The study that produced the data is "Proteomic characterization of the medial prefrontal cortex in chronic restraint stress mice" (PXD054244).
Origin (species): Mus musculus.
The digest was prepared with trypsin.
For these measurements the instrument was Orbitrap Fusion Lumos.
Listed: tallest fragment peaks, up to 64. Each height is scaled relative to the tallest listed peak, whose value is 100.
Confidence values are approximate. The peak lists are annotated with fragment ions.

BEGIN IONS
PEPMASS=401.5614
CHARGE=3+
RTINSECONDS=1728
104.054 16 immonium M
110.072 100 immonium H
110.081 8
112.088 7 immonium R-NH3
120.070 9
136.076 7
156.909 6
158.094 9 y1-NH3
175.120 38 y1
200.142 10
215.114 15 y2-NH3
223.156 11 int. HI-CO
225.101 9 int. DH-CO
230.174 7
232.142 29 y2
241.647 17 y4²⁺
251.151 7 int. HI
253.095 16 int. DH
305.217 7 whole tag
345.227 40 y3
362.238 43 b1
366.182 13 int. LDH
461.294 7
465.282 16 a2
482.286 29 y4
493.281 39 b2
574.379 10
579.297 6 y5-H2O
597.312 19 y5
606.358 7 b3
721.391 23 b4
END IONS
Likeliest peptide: [TMTpro]-GMLDHIGR (prob. 99%)
Chemical formula: C45[13C]7H88N14[15N]2O14S; Matched intensity: 89%; Organism: Mus musculus; Order not shown by the fragments: none